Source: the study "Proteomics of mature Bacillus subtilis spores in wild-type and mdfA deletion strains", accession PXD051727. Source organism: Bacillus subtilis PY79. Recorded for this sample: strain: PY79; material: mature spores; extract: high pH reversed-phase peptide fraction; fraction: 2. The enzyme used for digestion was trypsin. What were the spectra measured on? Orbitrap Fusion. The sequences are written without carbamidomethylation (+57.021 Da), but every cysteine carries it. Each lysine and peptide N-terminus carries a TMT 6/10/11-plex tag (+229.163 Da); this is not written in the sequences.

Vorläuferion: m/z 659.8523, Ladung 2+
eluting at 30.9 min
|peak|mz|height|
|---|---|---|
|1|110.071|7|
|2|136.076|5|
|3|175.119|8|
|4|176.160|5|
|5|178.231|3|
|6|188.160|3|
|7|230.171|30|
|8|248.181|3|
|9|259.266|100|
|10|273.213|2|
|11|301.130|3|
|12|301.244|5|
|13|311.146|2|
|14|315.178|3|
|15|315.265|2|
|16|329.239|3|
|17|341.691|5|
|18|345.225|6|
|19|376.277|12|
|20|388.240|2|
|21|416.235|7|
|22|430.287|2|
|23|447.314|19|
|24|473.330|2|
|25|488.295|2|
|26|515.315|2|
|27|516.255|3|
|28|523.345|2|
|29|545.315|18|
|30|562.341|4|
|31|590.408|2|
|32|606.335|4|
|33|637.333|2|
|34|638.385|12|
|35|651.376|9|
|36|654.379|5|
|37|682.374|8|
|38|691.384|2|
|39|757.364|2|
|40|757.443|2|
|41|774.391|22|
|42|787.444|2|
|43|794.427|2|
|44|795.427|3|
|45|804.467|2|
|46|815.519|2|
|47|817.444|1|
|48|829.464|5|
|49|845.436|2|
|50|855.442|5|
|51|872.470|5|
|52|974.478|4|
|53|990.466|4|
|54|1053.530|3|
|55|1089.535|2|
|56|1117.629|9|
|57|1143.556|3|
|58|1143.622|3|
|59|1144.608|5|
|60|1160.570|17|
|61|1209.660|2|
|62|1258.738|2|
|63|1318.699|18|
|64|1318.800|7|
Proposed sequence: VTDHYEGLR - 0.99
Chemical formula: C55[13C]4H92N15[15N]O18
Calculated mass: 1317.6880 Da
Error: +1.5 ppm
Intensity explained: 36%
Cleavages seen: 8 of 8
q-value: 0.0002
Neutral mass: 1317.690 Da
Order taken from the database: none
Fragment assignments: H immonium at 110.071, Y immonium at 136.076, y1 at 175.119, intact tag at 230.171, a1 at 301.244, b1 at 329.239, b4 2+ at 341.691, y3 at 345.225, b2 at 430.287, b7 2+ at 516.255, b3 at 545.315, y5 at 637.333, a4 at 654.379, b4 at 682.374, y6-NH3 at 757.364, y6 at 774.391, a5 at 817.444, b5 at 845.436, b6 at 974.478, y8 at 990.466, precursor at 1318.699